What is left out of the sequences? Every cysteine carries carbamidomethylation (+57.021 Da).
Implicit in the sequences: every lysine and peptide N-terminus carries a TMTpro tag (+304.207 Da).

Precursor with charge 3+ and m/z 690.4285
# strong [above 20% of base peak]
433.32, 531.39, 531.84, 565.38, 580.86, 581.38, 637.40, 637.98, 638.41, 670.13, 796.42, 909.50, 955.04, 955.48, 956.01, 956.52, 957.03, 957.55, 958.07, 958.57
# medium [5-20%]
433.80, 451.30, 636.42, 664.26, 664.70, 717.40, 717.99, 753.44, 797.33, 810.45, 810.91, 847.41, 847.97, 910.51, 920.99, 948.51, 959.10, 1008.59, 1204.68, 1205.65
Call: AGKPVVLCANK
Match confidence: secure, 99%
Other candidates: none in contention
Modifications: only the fixed ones | Chemical formula: C74[13C]21H164N18[15N]6O23S | Error: -0.6 ppm | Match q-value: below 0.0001 | From protein: GTPase Der (der, A0A291Q5A9) | Residues: 161-171 | Measured neutral mass: 2068.264 Da
Fragment assignments: 580.86 b6++; 637.40 b7++; 909.50 y5; 796.42 y4; 531.84 b5++; 565.38 y2; 433.32 b2 or y1-H2O; 636.42 y3; 451.30 y1; 910.51 y5 13C; 797.33 y4 13C; 753.44 b9++; 717.40 b8++; 1204.68 y8; 847.97 y10++; 1008.59 y6

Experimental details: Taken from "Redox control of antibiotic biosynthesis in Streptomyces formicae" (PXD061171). The biological source of the sample is Streptomyces formicae. Recorded for this sample: material: whole-cell biomass; medium: SFM agar; time: 5 days growth. The digest was prepared with trypsin. Mass spectrometer Orbitrap Eclipse, fragmentation CID. Low-resolution MS/MS; allow 0.5 m/z on fragment masses.